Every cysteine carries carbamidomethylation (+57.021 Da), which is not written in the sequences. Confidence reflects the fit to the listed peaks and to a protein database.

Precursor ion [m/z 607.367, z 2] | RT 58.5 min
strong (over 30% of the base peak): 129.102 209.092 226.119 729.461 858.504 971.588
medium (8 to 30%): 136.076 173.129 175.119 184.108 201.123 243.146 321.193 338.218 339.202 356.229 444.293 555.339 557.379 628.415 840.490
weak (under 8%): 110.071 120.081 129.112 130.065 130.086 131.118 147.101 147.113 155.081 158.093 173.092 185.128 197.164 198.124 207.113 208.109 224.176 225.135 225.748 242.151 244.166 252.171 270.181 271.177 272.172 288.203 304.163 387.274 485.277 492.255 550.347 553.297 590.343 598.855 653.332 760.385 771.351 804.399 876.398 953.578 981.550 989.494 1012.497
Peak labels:
y8 858.50
y9 971.59
y7 729.46
b2-NH3 226.12
b2 243.15
y1 175.12
b3 356.23
y6 628.42
b3-H2O 338.22
y4 444.29
y8-H2O 840.49
y5 557.38
b3-NH3 339.20
b2-H2O 225.14
precursor-NH3^2 598.86
y10^2 550.35
int. IGV 270.18
y2 288.20
int. AI 185.13
y9-H2O 953.58
int. TA 173.09
y2-NH3 271.18
y3 387.27
imm. R 129.11
int. AIG 242.15
int. TA-H2O 155.08
b4 485.28
y1-NH3 158.09
Interpretation: NKLETAIGVLR [near certain]
Chemical formula: C53H96N16O16
Theoretical neutral mass: 1212.7190 Da
Share of listed intensity explained: 63%
Protein match: ATP synthase 24 kDa subunit, mitochondrial (LOC101262000, A0A494G8J8)
Measured neutral mass: 1212.719 Da

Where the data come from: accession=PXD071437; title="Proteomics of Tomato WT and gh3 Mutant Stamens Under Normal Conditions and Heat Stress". The specimen is from Solanum lycopersicum. Stamens ground, lysed in SDT buffer, FASP tryptic digestion, nano-UPLC coupled to Q Exactive Plus orbitrap mass spectrometer. Digestion: trypsin.